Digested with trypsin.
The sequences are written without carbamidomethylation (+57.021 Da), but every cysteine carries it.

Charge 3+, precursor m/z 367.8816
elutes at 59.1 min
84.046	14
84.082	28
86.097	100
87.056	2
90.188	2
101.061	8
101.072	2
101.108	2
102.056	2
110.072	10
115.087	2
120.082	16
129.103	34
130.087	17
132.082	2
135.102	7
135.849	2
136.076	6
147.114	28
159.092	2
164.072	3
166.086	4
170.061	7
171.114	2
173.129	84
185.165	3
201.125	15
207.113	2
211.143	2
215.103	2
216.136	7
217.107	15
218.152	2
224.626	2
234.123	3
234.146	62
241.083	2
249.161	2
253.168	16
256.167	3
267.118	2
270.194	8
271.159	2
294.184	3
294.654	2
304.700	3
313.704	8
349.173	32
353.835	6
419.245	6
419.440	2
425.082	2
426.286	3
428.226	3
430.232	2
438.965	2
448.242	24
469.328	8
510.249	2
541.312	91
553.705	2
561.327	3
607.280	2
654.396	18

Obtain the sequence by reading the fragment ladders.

With m/z 367.8816 and charge 3+, the precursor has a neutral mass of 1100.623 Da.

Here is the y series, read from the C-terminus and starting from water plus a proton (19.018):
y1 147.114: +128.096 = K
y2 234.146: +87.032 = S
y3 349.173: +115.027 = D
y4 448.242: +99.069 = V
y5 561.327: +113.085 = L/I
Last y -> MH+ (whole peptide): 540.30 = residues left unassigned

b ladder (N-terminus first), start = proton (1.007):
b2 270.194: +269.187 = perhaps L/I + R (order unknown)
b 426.286: +156.092 = perhaps R, or G + V (order unknown)
b 541.312: +115.026 = D
b 654.396: +113.084 = L/I

Sequence with mass gaps: [269.187][156.092]DLVDSK. Leu and Ile weigh the same, so both are written L.

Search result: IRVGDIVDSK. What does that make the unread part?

Gap 269.187 -> IR (269.185)
Gap 156.092 -> VG (156.090)
Peptide mass: 1100.619 Da (calculated).

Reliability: very strong, 99%
Assignments:
84.082  imm K-NH3
86.097  imm L/I
101.108  imm K
129.103  y(1)-H2O
130.087  y(1)-NH3
147.114  y(1)
166.086  y(3)-H2O²⁺
215.103  VD internal
216.136  y(2)-H2O
224.626  y(4)²⁺
234.146  y(2)
253.168  b(2)-NH3
270.194  b(2)
271.159  b(5)²⁺
349.173  y(3)
426.286  b(4)
428.226  RVGD internal
430.232  y(4)-H2O
448.242  y(4)
541.312  b(5)
561.327  y(5)
654.396  b(6)